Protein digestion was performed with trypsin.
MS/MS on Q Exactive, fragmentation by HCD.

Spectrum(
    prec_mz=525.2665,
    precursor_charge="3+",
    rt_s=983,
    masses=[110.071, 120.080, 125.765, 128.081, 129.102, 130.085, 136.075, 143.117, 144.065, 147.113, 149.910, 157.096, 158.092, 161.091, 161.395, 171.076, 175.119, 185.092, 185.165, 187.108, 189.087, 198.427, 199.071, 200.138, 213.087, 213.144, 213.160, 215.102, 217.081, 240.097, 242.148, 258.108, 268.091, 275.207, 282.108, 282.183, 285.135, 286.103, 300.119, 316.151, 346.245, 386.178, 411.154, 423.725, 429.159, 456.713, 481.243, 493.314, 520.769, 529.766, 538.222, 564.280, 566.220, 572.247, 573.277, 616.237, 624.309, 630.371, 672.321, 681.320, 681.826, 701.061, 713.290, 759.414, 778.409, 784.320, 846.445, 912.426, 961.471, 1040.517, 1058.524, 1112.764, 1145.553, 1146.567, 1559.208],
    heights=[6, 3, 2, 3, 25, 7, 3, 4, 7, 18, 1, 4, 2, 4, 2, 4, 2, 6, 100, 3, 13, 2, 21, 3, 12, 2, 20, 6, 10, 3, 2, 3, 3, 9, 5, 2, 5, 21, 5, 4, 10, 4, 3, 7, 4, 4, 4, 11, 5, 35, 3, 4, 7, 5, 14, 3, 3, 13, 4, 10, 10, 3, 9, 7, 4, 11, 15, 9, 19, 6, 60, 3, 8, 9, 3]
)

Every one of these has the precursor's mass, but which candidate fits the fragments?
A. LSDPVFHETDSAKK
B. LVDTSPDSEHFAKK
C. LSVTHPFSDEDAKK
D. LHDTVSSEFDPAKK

The answer is B. Totals of matched b and y ions: 5 for A, 16 for B, 3 for C and 3 for D.

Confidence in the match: 0.99
Peak identities: 147.113 -> y1; 275.207 -> y2; 346.245 -> y3; 493.314 -> y4; 630.371 -> y5; 759.414 -> y6; 846.445 -> y7; 423.725 -> y7^2; 961.471 -> y8; 481.243 -> y8^2; 1058.524 -> y9; 529.766 -> y9^2; 1145.553 -> y10; 573.277 -> y10^2; 681.320 -> y12^2; 213.160 -> b2; 129.102 -> y1-18; 130.085 -> y1-17; 1040.517 -> y9-18; 564.280 -> y10-18^2; 672.321 -> y12-18^2; 185.165 -> a2; 157.096 -> int. SP-28; 161.091 -> int. TS-28; 171.076 -> int. TS-18; 185.092 -> int. SP; 187.108 -> int. VD-28; 189.087 -> int. TS; 199.071 -> int. DT-18; 200.138 -> int. AK; 213.087 -> int. PD; 215.102 -> int. VD; 217.081 -> int. DT; 282.108 -> int. SPD-18; 285.135 -> int. HF; 300.119 -> int. SPD; 316.151 -> int. VDT; 429.159 -> int. PDSE; 566.220 -> int. PDSEH; 713.290 -> int. PDSEHF; 110.071 -> Imm-H; 120.080 -> Imm-F; 681.826 -> y12^2 iso1; 1146.567 -> y10 iso1